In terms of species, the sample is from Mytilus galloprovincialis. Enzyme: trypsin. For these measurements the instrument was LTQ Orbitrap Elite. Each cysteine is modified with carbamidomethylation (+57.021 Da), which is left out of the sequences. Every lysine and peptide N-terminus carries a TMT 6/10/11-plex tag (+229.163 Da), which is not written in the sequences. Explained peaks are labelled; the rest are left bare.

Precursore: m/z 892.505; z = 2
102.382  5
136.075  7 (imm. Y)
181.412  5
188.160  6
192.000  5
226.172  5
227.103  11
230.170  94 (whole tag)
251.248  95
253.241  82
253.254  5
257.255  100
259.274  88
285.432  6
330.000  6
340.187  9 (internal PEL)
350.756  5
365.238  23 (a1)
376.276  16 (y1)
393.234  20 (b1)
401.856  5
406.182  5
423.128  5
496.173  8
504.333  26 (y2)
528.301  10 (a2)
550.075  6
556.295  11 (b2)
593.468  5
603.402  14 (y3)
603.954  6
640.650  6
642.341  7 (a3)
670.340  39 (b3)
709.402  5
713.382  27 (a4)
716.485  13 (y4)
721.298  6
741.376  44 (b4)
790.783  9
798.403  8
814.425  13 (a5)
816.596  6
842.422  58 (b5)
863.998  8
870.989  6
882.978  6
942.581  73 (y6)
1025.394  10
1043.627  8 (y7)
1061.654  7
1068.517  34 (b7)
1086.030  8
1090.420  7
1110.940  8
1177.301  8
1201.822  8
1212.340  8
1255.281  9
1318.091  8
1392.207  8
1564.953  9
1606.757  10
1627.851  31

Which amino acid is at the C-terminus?
It is lysine (K).

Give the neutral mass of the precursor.
Take the m/z, subtract 1.00728, multiply what remains by 2, and you get 1782.995 Da.

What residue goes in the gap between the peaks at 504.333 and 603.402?
Observed 99.069, residue mass 99.068, matched to valine (V).

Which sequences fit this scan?
YYNATPELVQK 99%

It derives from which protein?
Multifunctional fusion protein (MGAL_10B087432, A0A8B6HF71), residues 100 to 110.

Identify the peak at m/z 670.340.
m/z: 670.340 | Ion: b3 | Description: the first 3 residues (YYN), charge 1+

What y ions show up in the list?
y1, y2, y3, y4, y6 and y7.